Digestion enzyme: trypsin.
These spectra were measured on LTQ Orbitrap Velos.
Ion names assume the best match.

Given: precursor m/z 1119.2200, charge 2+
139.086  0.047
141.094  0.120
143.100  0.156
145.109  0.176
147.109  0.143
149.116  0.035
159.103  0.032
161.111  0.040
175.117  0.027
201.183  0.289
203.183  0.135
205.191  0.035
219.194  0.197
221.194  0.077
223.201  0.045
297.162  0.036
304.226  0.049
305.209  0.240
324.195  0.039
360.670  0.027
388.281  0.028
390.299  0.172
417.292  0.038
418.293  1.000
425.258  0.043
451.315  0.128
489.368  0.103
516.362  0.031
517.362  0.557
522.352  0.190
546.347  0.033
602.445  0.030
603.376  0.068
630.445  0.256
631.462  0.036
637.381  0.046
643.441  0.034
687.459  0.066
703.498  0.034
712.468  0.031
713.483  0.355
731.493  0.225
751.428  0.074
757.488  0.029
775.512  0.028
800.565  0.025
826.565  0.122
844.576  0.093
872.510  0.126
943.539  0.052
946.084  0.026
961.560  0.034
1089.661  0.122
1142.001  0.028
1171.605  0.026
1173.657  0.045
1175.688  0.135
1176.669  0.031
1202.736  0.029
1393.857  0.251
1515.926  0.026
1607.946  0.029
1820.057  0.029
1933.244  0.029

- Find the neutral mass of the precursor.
  The expression (m/z − 1.00728) × 2 evaluates to 2236.425 Da.

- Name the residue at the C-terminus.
  Lysine, symbol K.

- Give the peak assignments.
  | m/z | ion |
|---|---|
| 451.315 | y1 +K(itraq8) |
| 522.352 | y2 +A |
| 637.381 | y3 +D |
| 751.428 | y4 +N |
| 1393.857 | y7 +PLK(itraq8) |
| 418.293 | b1 +(itraq8)-L |
| 517.362 | b2 +V |
| 630.445 | b3 +L |
| 731.493 | b4 +T |
| 844.576 | b5 +I |
| 713.483 | b4-H2O |
| 826.565 | b5-H2O |
| 390.299 | a1 |
| 489.368 | a2 |
| 602.445 | a3 |
| 703.498 | a4 |
| 643.441 | int. PLK(itraq8) |
| 757.488 | int. PLK(itraq8)N |
| 872.510 | int. PLK(itraq8)ND |
| 305.209 | tag ion |

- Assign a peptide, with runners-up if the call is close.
  (itraq8)-LVLTIPLK(itraq8)NDAK(itraq8)
Est. probability: 0.99

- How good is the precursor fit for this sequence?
  Theory gives m/z 1119.2216; the error is then -1.4 ppm.

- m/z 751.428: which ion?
  m/z 751.428 = y4; the last 4 residues (NDAK), charge 1+.